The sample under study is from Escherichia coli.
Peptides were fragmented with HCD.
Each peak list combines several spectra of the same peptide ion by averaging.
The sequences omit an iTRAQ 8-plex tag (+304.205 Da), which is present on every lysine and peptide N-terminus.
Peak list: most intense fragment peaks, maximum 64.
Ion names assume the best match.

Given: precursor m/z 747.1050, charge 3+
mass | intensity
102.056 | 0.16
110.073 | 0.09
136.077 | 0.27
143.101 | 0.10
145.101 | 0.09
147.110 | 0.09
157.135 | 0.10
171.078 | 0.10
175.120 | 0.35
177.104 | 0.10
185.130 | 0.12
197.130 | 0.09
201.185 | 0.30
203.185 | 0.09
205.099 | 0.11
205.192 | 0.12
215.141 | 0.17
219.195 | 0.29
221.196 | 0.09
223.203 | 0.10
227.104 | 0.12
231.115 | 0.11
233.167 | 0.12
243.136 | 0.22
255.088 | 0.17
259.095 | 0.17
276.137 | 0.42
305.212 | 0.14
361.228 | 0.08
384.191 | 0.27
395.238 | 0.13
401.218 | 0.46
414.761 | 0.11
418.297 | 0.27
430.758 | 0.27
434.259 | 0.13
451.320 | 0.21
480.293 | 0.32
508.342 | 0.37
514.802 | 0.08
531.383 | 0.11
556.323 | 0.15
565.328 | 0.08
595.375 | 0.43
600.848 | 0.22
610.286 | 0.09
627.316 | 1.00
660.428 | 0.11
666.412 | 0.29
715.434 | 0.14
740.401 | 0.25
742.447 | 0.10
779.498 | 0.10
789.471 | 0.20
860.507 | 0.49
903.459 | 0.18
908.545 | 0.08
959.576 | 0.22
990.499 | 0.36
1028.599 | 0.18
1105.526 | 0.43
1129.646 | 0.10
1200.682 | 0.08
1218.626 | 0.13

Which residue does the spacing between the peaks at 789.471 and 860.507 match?
gap=71.036; residue=alanine (A); residue mass=71.037

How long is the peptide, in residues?
It has 16 residues.

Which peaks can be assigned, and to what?
y1 451.320, y2 508.342, y3 595.375, y4 666.412, y5 779.498, y6 908.545, b1 418.297, b2 531.383, b3 660.428, b4 789.471, b5 860.507, b6 959.576, b7-H2O 1028.599, b8-H2O 1129.646, b9-H2O 1200.682, imm(E) 102.056, intact tag 305.212

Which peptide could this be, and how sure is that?
#1 ILEEAVSTALELASGK 0.99

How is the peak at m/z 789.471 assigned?
Ion b4 is the peak at m/z 789.471: the first 4 residues (ILEE), charge 1+.

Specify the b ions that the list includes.
b1, b2, b3, b4, b5 and b6.

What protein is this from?
Metalloprotease PmbA (pmbA, P0AFK0), residues 17 to 32.